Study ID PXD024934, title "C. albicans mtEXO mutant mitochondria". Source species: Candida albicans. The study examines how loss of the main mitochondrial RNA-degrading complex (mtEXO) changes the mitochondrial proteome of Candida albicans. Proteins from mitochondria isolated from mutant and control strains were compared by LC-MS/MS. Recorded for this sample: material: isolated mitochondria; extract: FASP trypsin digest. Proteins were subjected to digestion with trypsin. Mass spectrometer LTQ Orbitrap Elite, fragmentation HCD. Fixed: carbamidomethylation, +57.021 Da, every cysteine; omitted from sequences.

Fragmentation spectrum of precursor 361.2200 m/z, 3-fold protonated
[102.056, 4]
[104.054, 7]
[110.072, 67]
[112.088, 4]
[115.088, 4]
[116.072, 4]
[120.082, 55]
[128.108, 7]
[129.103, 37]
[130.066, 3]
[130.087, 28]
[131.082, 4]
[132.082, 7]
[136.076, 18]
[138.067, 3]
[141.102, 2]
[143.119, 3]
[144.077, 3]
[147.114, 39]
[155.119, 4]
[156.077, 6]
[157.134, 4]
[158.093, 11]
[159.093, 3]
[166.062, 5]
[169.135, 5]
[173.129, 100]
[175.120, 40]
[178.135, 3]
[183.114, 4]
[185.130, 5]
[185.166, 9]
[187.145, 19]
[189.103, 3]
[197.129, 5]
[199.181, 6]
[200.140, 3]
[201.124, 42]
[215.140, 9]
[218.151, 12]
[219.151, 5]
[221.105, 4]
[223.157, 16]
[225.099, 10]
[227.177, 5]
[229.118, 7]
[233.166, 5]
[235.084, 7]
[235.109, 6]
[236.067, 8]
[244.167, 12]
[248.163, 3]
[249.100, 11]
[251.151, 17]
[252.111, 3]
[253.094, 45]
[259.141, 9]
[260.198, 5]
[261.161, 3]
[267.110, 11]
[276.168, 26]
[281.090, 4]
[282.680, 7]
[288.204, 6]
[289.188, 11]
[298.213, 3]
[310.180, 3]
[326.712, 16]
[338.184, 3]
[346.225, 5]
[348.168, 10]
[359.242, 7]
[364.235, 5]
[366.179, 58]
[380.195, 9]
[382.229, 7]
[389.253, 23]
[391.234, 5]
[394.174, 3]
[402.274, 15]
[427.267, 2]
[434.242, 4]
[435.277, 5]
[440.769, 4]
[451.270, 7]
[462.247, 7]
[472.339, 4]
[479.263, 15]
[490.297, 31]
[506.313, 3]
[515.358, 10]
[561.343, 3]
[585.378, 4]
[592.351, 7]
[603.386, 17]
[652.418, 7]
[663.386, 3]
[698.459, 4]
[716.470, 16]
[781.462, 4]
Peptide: IDHLLTLTR
Certainty: firm, 99%
Close rivals: -
Elemental formula: C48H84N14O14
Theoretical neutral mass: 1080.6291 Da
Explained intensity: 35%
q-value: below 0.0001
Taxon: Candida albicans
Assigned peaks:
  110.072 imm(H)
  366.179 b3
  201.124 a2
  175.120 y1
  490.297 y4
  276.168 y2
  389.253 y3
  603.386 y5
  716.470 y6
  479.263 b4
  158.093 y1-NH3
  348.168 b3-H2O
  259.141 y2-NH3
  451.270 a4
  592.351 b5
  229.118 b2
  364.235 int HLL
  112.088 imm(R-NH3)
  698.459 y6-H2O
  585.378 y5-H2O
  338.184 a3
  427.267 y7^2
Likely interfering peptide: SLVEHIIAAK (3+), giving y1 147.114, y2 218.151, y3 289.188, y4 402.274, y5 515.358, y6 652.418, y7 781.462